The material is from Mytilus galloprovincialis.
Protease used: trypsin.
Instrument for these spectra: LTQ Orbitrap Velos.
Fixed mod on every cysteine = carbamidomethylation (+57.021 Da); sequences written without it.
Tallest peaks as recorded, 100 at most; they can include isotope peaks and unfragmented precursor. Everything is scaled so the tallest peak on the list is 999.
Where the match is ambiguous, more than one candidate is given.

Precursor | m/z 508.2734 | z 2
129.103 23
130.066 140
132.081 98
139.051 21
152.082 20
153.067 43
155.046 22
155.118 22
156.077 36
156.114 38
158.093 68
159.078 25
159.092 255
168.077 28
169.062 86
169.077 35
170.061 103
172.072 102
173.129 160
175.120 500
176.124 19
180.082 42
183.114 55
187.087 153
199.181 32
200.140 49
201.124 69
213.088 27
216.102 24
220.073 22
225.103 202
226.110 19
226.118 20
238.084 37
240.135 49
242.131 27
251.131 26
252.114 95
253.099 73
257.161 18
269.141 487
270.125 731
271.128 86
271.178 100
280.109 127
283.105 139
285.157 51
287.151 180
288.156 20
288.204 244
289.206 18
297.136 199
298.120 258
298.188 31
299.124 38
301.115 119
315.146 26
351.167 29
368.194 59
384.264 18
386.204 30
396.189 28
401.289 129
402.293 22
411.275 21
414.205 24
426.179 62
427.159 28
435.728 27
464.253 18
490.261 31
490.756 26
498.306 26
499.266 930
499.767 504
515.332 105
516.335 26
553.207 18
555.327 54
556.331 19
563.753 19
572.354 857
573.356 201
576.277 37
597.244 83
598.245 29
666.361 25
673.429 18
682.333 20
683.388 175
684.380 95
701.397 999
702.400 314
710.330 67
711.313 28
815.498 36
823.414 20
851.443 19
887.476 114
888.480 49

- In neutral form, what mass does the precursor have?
  1014.532 Da, from (m/z − 1.00728) × 2.

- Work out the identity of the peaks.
  701.40 = y6, 499.27 = p-H2O++, 572.35 = y5, 499.77 = p-H2O++ 13C, 175.12 = y1, 702.40 = y6 13C, 298.12 = b2-NH3, 159.09 = W immonium, 288.20 = y2, 573.36 = y5 13C, 297.14 = b2-H2O, 287.15 = a2, 683.39 = y6-H2O, 283.11 = EGN-H2O internal, 401.29 = y3, 301.12 = EGN internal, 887.48 = y7, 515.33 = y4, 172.07 = GN internal, 271.18 = y2-NH3, 597.24 = b5-H2O, 158.09 = y1-NH3, 710.33 = b6-H2O, 426.18 = b3-H2O, 555.33 = y5-NH3, 285.16 = GNI internal, 888.48 = y7 13C, 299.12 = b2-NH3 13C, 598.25 = b5-H2O 13C, 427.16 = b3-NH3, 711.31 = b6-NH3, 435.73 = y7-NH3++, 516.34 = y4 13C, 315.15 = b2, 498.31 = y4-NH3, 402.29 = y3 13C, 823.41 = b7-H2O, 288.16 = a2 13C, 176.12 = y1 13C, 556.33 = y5-NH3 13C, 384.26 = y3-NH3, 289.21 = y2 13C

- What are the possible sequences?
  QWEGNILR
Confidence: 99%

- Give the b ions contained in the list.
  b2.

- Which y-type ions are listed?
  y1, y2, y3, y4, y5, y6 and y7.

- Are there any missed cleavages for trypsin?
  Zero missed sites.